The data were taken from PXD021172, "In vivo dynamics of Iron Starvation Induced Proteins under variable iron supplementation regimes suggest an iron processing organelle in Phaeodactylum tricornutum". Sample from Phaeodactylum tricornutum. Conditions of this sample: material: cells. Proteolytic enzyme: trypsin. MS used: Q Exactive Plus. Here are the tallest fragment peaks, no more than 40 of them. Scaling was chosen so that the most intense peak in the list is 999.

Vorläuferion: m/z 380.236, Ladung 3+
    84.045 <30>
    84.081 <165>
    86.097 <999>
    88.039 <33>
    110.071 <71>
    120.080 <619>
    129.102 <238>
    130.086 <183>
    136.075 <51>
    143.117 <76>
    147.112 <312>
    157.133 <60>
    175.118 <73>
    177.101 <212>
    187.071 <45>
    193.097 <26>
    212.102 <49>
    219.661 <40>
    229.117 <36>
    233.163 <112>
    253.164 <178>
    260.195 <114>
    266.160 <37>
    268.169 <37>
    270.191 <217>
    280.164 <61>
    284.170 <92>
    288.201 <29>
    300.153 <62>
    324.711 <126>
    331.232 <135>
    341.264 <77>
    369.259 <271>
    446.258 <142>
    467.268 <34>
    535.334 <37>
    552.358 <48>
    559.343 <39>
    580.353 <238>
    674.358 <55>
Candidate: IRVPNLDALK
Estimated confidence: high, 99%
Modified residues: none; Elemental formula: C51H91N15O14; Calculated mass: 1137.6870 Da; Matched intensity: 66%; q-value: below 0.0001; Taxon: Phaeodactylum tricornutum; Precursor neutral mass: 1137.686 Da
Annotation:
* 86.097 = immonium L/I
* 147.112 = y1
* 369.259 = b3
* 129.102 = y1-H2O
* 580.353 = b5
* 270.191 = b2
* 130.086 = y1-NH3
* 253.164 = b2-NH3
* 84.081 = immonium K-NH3
* 446.258 = y4
* 331.232 = y3
* 260.195 = y2
* 341.264 = a3
* 300.153 = int(LDA)
* 212.102 = int(PN)
* 552.358 = a5
* 187.071 = int(DA)
* 559.343 = y5
* 229.117 = int(LD)
* 467.268 = int(RVPN)
* 88.039 = immonium D